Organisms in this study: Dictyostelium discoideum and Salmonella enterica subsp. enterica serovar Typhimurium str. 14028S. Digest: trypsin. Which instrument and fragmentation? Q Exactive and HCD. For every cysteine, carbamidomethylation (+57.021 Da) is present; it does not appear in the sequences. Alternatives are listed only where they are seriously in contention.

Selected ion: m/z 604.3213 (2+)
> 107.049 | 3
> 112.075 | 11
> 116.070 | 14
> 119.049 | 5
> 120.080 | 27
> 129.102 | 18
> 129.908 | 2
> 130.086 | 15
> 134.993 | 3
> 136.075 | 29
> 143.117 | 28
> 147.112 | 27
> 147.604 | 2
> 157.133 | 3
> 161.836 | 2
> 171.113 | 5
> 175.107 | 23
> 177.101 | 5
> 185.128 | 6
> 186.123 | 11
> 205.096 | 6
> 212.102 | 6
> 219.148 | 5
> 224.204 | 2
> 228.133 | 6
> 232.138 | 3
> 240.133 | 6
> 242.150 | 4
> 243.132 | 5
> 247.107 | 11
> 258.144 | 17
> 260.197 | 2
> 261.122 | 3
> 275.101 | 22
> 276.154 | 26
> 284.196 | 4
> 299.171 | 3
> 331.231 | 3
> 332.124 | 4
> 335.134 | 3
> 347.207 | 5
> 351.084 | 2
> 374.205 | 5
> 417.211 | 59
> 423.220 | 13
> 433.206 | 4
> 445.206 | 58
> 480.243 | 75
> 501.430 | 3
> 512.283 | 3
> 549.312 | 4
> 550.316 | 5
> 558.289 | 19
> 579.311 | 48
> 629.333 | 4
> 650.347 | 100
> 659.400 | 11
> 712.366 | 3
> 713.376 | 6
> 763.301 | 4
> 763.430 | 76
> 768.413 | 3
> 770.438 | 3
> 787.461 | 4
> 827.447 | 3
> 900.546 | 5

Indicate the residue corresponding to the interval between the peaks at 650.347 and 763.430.
The peaks are 113.083 apart, matching leucine or isoleucine (L/I) with residue mass 113.084.

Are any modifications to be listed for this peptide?
Yes - cyclisation to pyroglutamate on the N-terminus.

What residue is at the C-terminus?
Lysine (K).

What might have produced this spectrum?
{"[-17.0265]-QYGLLAVGFEK": "almost certain"}

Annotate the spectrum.
imm F = 120.080, y1-H2O+ = 129.102, y1-NH3+ = 130.086, imm Y = 136.075, internal GL-CO = 143.117, y1+ = 147.112, internal LA-CO = 157.133, internal GL = 171.113, internal GF-CO = 177.101, internal LA = 185.128, internal GF = 205.096, internal AVG = 228.133, a2+ = 247.107, y2-H2O+ = 258.144, b2+ = 275.101, y2+ = 276.154, internal GLL = 284.196, b3+ = 332.124, a4+ = 417.211, y3+ = 423.220, internal VGFE = 433.206, b4+ = 445.206, y4+ = 480.243, b5+ = 558.289, y5+ = 579.311, y6+ = 650.347, y7+ = 763.430

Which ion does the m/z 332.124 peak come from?
m/z 332.124, ion b3+, the first 3 residues (QYG), charge 1+.

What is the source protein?
Probable arginine--tRNA ligase, cytoplasmic (argS1, Q558Z0, Dictyostelium discoideum), residues 165 to 175.

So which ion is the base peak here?
That's y6+ at m/z 650.347, in other words the last 6 residues (AVGFEK), charge 1+.

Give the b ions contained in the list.
b2, b3, b4 and b5.